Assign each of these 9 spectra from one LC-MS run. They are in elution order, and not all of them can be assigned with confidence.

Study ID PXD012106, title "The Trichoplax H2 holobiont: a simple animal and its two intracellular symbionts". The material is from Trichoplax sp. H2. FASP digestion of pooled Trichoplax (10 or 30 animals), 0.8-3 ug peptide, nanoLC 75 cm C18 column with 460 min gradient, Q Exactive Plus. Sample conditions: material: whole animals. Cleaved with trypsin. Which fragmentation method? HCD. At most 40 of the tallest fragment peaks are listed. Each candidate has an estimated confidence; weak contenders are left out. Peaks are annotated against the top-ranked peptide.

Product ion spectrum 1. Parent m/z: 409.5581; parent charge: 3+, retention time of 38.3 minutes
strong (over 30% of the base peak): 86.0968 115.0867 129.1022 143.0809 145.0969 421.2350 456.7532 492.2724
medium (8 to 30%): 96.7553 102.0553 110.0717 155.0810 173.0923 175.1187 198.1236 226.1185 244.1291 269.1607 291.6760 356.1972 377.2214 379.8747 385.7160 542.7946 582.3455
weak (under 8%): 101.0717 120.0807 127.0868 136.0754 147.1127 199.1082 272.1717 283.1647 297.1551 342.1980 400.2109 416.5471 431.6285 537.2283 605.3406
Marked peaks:
y1 +R: 175.1187
y2 +P: 272.1717
y5 +PGR: 582.3455
y5(2+): 291.6760
y6(2+) +T: 342.1980
y7(2+) +S: 385.7160
y8(2+) +A: 421.2350
y9(2+) +A: 456.7532
y10(2+) +A: 492.2724
y11(2+) +T: 542.7946
b2 +AA: 143.0809
b3 +T: 244.1291
y5-NH3(2+): 283.1647
b3-H2O: 226.1185
b4-H2O: 297.1551
a2: 115.0867
int PG-CO: 127.0868
int AT-CO: 145.0969
int PG: 155.0810
int AT: 173.0923
int TP: 199.1082
First choice: AATAAASTPGRPR
Certainty: 99%
Monoisotopic mass: 1225.6527 Da
Mass error: -0.2 ppm
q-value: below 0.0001
Protein match: RAD51 interacting motif domain-containing protein (TRIADDRAFT_61403, B3SAW4)
Protein positions: 148-160
Stretches of unproven order: P9-R11

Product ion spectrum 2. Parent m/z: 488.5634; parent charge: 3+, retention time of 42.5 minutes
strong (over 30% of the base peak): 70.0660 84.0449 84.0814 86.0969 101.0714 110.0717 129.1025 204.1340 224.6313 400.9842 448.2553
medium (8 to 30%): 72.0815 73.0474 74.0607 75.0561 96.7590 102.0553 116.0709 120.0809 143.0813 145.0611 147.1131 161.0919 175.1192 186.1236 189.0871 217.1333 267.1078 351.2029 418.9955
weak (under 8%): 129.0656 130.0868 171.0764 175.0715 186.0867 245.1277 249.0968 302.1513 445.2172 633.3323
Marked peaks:
y1 +K: 147.1131
y1(2+): 74.0607
y2 +G: 204.1340
y3 +F: 351.2029
y4 +P: 448.2553
y4(2+): 224.6313
y6 +GQ: 633.3323
b2 +ST: 189.0871
y1-H2O: 129.1025
y1-NH3: 130.0868
y2-H2O: 186.1236
b2-H2O: 171.0764
a2: 161.0919
int SG: 145.0611
int SS: 175.0715
int GQ: 186.0867
int PF-CO: 217.1333
int PF: 245.1277
int EH-H2O: 249.0968
int EH: 267.1078
int PFG: 302.1513
immonium P: 70.0660
immonium E-H2O: 84.0449
immonium K-NH3: 84.0814
immonium Q: 101.0714
immonium E: 102.0553
immonium H: 110.0717
immonium F: 120.0809
First choice: STEHTTSSGQPFGK
Certainty: 90%
Monoisotopic mass: 1462.6688 Da
Mass error: -0.3 ppm
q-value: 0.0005
Protein match: Uncharacterized protein (TRIADDRAFT_59043, B3S4D2)
Protein positions: 135-148
Stretches of unproven order: S1-T2, E3-S8, G9-Q10

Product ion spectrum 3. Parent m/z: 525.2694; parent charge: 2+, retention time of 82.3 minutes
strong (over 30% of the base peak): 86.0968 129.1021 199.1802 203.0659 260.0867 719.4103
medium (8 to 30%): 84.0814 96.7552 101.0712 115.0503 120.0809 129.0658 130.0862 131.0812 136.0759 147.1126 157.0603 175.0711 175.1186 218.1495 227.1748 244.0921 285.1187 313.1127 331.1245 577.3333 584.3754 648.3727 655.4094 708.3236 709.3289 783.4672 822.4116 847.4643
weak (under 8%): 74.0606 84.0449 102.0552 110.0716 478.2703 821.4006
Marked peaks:
y1 +K: 147.1126
y2 +A: 218.1495
y4 +M[Oxidation]L: 478.2703
y5 +V: 577.3333
y6 +A: 648.3727
y7 +A: 719.4103
y9 +GA: 847.4643
b2 +SD: 203.0659
b3 +G: 260.0867
b4 +A: 331.1245
y1-H2O: 129.1021
y1-NH3: 130.0862
y6-CH4SO: 584.3754
y7-CH4SO: 655.4094
y9-CH4SO: 783.4672
b4-H2O: 313.1127
a2: 175.0711
int GA-CO: 101.0712
int GA: 129.0658
int DGA: 244.0921
immonium K-NH3: 84.0814
immonium L/I: 86.0968
First choice: SDGAAAVM[Oxidation]LAK
Certainty: 99%
Monoisotopic mass: 1048.5223 Da
Mass error: +1.9 ppm
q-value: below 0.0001
Protein match: Uncharacterized protein (TRIADDRAFT_37427, B3RT97)
Protein positions: 283-293
Stretches of unproven order: S1-D2, M8-L9

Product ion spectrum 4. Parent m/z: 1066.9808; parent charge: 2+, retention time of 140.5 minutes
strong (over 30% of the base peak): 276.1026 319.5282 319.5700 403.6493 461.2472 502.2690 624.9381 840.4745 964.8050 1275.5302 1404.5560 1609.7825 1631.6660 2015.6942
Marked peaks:
y4: 461.2472
y11: 1275.5302
y12 +E: 1404.5560
y15 +AGV: 1631.6660
b4: 502.2690
int M[Oxidation]AG: 276.1026
First choice: LLQM[Oxidation]AGVEDC[Carbamidomethyl]YTSSTGQTR
Certainty: 60%

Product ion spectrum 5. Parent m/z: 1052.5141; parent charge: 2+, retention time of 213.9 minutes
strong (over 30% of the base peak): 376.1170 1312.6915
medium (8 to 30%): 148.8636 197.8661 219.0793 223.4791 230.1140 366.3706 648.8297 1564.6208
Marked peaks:
y12: 1312.6915
b3 +DME: 376.1170
a2: 219.0793
First choice: DMEITTTPQVATDQALQNK
Certainty: 60%

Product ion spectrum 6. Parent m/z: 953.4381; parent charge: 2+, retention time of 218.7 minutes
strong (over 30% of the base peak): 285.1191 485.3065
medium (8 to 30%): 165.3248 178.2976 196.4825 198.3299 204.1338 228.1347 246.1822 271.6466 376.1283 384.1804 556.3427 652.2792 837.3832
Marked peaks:
y2 +GK: 204.1338
y5 +PAL: 485.3065
y6 +A: 556.3427
b3 +TNC[Carbamidomethyl]: 376.1283
y15-NH3(2+): 837.3832
First choice: TNC[Carbamidomethyl]VVNC[Carbamidomethyl]C[Carbamidomethyl]GVWAPALGK
Certainty: 90%
Monoisotopic mass: 1904.8695 Da
Mass error: -4.1 ppm
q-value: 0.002
Protein match: Sarcosine dehydrogenase, mitochondrial (TRIADDRAFT_53512, B3RPF1)
Protein positions: 328-344
Stretches of unproven order: T1-C3, V4-W11, P13-L15, G16-K17

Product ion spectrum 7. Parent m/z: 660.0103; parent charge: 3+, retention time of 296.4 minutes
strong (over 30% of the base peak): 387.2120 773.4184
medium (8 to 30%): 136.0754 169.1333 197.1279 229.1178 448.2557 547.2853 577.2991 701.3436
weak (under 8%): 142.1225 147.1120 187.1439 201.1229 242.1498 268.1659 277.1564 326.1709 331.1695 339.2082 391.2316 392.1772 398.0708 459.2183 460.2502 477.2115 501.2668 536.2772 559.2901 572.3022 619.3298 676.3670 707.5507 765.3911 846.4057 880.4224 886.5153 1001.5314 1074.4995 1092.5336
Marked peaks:
y1 +K: 147.1120
y3 +PF: 391.2316
y4 +G: 448.2557
y5 +E: 577.2991
y6 +V: 676.3670
y7 +P: 773.4184
y7(2+): 387.2120
y8 +I: 886.5153
y9 +D: 1001.5314
b5: 501.2668
b6 +A: 572.3022
b7 +E: 701.3436
b10 +YLD: 1092.5336
y2-NH3: 277.1564
y5-H2O: 559.2901
b2-H2O: 197.1279
b3-H2O: 268.1659
b8-H2O: 846.4057
b10-H2O: 1074.4995
a2: 187.1439
int LD-CO: 201.1229
int LD: 229.1178
int DIP: 326.1709
immonium Y: 136.0754
First choice: LTASQAEYLDIPVEGPFK
Certainty: 99%
Monoisotopic mass: 1977.0095 Da
Mass error: -0.2 ppm
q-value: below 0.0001
Protein match: Adenosylhomocysteinase (TRIADDRAFT_63278, B3RVD8)
Protein positions: 410-427
Stretches of unproven order: L1-Q5, Y8-L9, P16-F17

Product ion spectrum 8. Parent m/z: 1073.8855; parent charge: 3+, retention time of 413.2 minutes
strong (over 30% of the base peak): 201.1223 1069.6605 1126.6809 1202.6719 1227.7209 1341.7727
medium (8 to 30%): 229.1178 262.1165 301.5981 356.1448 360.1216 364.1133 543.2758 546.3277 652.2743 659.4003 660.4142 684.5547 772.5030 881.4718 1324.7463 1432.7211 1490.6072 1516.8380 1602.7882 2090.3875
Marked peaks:
y5: 546.3277
y6 +L: 659.4003
y7 +I: 772.5030
y10 +PLS: 1069.6605
y11 +G: 1126.6809
y12 +T: 1227.7209
y13 +N: 1341.7727
b3 +SEM[Oxidation]: 364.1133
y13-NH3: 1324.7463
int LS: 201.1223
int VE: 229.1178
int FN: 262.1165
int PEE: 356.1448
First choice: SEM[Oxidation]TPEELAKVEEELFNTGPLSILTQAVK
Certainty: 90%
Monoisotopic mass: 3218.6268 Da
Mass error: +2.4 ppm
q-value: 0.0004
Protein match: Small nuclear ribonucleoprotein Sm D2 (TRIADDRAFT_57149, B3S0R9)
Protein positions: 61-89
Stretches of unproven order: S1-M3, T4-F16, P20-S22, T25-K29

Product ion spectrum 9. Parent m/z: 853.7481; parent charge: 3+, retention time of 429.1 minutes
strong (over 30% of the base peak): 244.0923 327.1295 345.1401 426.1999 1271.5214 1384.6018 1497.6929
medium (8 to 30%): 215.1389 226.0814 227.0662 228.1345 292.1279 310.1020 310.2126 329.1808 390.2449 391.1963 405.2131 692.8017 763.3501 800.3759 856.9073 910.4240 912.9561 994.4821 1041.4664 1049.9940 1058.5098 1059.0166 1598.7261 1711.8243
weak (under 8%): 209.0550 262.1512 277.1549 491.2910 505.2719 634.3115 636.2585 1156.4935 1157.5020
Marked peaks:
y2 +SR: 262.1512
y3 +K: 390.2449
y4 +D: 505.2719
y5 +E: 634.3115
y6 +E: 763.3501
y7 +F: 910.4240
y8 +M: 1041.4664
y9 +D: 1156.4935
y10 +D: 1271.5214
y10(2+): 636.2585
y11 +I: 1384.6018
y11(2+): 692.8017
y12 +L: 1497.6929
y13 +T: 1598.7261
y14 +L: 1711.8243
y15(2+) +I: 912.9561
y16(2+) +Y: 994.4821
y17(2+) +Q: 1058.5098
b2 +DQ: 244.0923
b3 +T: 345.1401
y17-NH3(2+): 1049.9940
b2-H2O: 226.0814
b2-NH3: 227.0662
b3-H2O: 327.1295
b4-H2O: 426.1999
int LT: 215.1389
int VQ: 228.1345
int YI: 277.1549
int QY: 292.1279
int QTV: 329.1808
int VQY: 391.1963
int QYI: 405.2131
y17(2+) 13C: 1059.0166
y9 13C: 1157.5020
First choice: DQTVQYILTLIDDMFEEDKSR
Certainty: 99%
Monoisotopic mass: 2558.2210 Da
Mass error: +0.6 ppm
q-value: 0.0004
Protein match: V-type proton ATPase subunit H (TRIADDRAFT_36227, B3S152)
Protein positions: 69-89
Stretches of unproven order: D1-Q2, S20-R21